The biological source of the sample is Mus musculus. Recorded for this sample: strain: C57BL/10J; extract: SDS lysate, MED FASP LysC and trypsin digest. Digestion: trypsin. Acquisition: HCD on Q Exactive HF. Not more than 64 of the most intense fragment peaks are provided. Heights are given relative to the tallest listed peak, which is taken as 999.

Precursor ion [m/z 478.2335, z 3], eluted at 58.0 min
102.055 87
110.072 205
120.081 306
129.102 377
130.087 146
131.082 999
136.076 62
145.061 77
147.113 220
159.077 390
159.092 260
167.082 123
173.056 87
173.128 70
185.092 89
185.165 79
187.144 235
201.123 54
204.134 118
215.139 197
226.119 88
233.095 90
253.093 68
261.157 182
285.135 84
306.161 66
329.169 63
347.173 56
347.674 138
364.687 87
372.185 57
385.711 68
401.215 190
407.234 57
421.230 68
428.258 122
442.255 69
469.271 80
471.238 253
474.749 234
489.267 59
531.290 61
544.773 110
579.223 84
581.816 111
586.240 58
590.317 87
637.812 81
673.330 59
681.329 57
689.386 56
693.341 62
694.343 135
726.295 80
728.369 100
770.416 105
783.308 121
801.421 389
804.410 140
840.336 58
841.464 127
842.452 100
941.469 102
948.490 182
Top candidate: SAWFHDVTVENK, probability 99%
Modified residues: none | Chemical formula: C65H93N17O20 | Precursor error: +0.3 ppm | Share of listed intensity explained: 52% | Bonds covered: 10 of 11 | Protein's organism: Mus musculus
Fragment ions:
Imm-E: 102.055
Imm-H: 110.072
Imm-F: 120.081
y1-H2O: 129.102
y1-NH3: 130.087
y2++: 131.082
y1: 147.113
b2: 159.077
Imm-W: 159.092
int(VT-CO): 173.128
int(VT): 201.123
int(HD): 253.093
y2: 261.157
int(FH): 285.135
y3-H2O: 372.185
y8++: 471.238
y4: 489.267
y9++: 544.773
int(WFHD): 586.240
y5: 590.317
y10++: 637.812
y11++: 673.330
y6: 689.386
b6-H2O: 726.295
y7: 804.410
y8: 941.469